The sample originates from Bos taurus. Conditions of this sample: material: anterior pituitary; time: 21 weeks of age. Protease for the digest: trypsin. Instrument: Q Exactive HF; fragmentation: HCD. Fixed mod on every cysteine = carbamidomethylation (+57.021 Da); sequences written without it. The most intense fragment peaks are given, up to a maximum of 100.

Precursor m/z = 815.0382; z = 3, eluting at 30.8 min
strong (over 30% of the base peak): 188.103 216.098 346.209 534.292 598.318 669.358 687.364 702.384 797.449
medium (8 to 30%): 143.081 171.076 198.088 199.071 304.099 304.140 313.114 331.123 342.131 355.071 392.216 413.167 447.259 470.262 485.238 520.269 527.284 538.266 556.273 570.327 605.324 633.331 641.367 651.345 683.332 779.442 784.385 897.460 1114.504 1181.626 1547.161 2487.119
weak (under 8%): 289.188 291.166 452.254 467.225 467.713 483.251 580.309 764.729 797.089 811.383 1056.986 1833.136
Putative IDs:
1. NTDYSELHQQNTDLTYQTGSK: high
Mods: none; Chemical formula: C102H155N29O41; Intensity explained: 22%; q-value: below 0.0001; Observed mass: 2442.093 Da
Explained peaks: [(188.103, "a2"), (198.088, "b2-H2O"), (199.071, "b2-NH3"), (216.098, "b2"), (291.166, "y3"), (313.114, "b3-H2O"), (331.123, "b3"), (392.216, "y4"), (467.225, "internal SELH"), (520.269, "y5"), (683.332, "y6"), (784.385, "y7"), (897.460, "y8"), (1056.986, "y18++"), (1114.504, "y19++")]